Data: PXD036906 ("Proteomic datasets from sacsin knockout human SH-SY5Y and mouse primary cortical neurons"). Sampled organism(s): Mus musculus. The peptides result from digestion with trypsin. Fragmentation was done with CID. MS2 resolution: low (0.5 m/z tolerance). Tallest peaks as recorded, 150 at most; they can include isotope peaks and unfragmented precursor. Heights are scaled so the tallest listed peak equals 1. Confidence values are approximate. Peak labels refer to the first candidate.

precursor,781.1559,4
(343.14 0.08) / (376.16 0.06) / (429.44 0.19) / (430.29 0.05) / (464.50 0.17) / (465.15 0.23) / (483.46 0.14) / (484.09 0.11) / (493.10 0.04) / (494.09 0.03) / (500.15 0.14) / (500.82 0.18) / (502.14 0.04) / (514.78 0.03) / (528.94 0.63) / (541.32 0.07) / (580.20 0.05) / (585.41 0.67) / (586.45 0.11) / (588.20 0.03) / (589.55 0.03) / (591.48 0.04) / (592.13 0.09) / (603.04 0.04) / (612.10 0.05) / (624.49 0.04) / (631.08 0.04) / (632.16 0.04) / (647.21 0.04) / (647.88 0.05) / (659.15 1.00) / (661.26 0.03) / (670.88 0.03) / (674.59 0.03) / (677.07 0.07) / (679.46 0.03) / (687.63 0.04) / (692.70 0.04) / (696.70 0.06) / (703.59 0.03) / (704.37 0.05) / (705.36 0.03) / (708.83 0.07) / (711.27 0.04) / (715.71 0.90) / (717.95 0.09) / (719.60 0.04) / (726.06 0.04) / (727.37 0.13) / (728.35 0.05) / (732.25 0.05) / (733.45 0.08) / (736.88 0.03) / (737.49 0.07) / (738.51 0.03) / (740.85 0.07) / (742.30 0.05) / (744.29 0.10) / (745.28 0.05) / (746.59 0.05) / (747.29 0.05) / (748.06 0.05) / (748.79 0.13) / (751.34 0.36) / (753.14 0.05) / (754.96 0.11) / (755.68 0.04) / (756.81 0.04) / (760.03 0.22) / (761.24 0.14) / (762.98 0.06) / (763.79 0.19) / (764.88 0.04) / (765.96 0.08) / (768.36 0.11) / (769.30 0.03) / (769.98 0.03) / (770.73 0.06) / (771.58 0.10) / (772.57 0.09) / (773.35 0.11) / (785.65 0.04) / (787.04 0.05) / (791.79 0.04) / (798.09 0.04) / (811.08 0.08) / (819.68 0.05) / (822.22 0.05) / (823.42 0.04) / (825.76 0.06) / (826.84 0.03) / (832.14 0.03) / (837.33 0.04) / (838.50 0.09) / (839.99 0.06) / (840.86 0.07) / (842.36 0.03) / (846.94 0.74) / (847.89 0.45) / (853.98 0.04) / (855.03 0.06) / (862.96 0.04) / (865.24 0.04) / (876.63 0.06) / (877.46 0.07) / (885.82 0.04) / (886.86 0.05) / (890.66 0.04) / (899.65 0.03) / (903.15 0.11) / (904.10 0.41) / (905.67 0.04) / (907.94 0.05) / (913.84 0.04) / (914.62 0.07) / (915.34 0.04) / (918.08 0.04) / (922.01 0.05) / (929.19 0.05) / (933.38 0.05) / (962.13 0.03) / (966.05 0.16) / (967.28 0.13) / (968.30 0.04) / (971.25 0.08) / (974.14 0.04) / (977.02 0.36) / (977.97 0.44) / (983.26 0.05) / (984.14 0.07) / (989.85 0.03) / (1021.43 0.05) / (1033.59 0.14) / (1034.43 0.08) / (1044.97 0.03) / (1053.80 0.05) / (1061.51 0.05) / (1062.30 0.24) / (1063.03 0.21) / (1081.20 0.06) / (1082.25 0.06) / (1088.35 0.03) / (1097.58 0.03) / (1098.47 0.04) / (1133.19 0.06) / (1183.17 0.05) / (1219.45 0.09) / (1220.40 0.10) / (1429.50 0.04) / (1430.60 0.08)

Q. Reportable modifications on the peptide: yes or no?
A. Yes, it bears a TMT 6/10/11-plex tag on the N-terminus, carbamidomethylation on C1 and carbamidomethylation on C21.

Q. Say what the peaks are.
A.
b(5)++ 429.44
y(5) 580.20
b(9)++ 585.41
b(10)++ 659.15
b(11)++ 715.71
b(4)-NH3 727.37
b(4)-NH3 isotope 728.35
b(4) 744.29
b(4) isotope 745.28
y(16)++ 846.94
y(18)++ 977.02
y(19)++ 1033.59
y(20)++ 1062.30

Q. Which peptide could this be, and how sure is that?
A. (tmt)-C(cam)LQILAAGLFLPGSVGITDPC(cam)ESGNFR
Est. probability: 0.99

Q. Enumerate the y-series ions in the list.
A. y5, y16, y18, y19 and y20.

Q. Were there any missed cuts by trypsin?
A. None present.

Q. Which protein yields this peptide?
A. Interleukin enhancer-binding factor 2 (Ilf2, Q9CXY6), residues 271 to 297.

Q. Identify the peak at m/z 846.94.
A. Ion y(16)++ is the peak at m/z 846.94: the last 16 residues (PGSVGITDPCESGNFR), charge 2+.